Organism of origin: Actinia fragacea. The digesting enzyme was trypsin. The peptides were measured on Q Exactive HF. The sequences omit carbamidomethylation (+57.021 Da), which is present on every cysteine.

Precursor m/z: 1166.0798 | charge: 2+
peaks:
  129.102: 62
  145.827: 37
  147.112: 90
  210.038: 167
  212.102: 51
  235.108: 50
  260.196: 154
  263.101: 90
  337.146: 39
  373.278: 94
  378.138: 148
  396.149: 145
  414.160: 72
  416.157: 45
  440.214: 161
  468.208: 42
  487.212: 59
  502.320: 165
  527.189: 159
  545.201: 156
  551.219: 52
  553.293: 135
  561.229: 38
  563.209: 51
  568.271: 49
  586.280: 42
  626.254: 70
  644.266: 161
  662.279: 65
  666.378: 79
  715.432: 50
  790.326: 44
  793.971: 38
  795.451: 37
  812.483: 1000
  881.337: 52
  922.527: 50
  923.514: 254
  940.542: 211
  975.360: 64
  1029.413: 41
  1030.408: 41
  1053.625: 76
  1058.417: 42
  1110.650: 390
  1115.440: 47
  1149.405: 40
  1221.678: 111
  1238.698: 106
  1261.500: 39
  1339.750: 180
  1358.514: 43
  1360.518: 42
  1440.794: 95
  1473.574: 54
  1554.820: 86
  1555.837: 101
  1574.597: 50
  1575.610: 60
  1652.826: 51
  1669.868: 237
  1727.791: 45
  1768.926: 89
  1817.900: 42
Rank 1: EGGSTMVDNTTQGIQPNVEILK
Est. probability: 0.99
Lower-ranked matches: none found
Mods: none
Formula: C97H163N27O37S
Calculated monoisotopic mass: 2330.1424 Da
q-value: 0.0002
Protein: Phosphotriesterase-related protein-like (LOC116288814, A0A6P8H7Q8)
Neutral mass: 2330.145 Da
Order taken from the database: E1-M6, D8-N9, N17-V18
Annotation: 147.112 -> y1 | 260.196 -> y2 | 373.278 -> y3 | 502.320 -> y4 | 715.432 -> y6 | 812.483 -> y7 | 940.542 -> y8 | 1053.625 -> y9 | 1110.650 -> y10 | 1238.698 -> y11 | 1339.750 -> y12 | 1440.794 -> y13 | 1669.868 -> y15 | 1768.926 -> y16 | 563.209 -> b6 | 662.279 -> b7 | 129.102 -> y1-H2O | 795.451 -> y7-NH3 | 922.527 -> y8-H2O | 923.514 -> y8-NH3 | 1221.678 -> y11-NH3 | 1652.826 -> y15-NH3 | 414.160 -> b5-H2O | 545.201 -> b6-H2O | 644.266 -> b7-H2O | 975.360 -> b10-NH3 | 1261.500 -> b13-NH3 | 212.102 -> internal PN | 440.214 -> internal PNVE | 553.293 -> internal PNVEI | 666.378 -> internal PNVEIL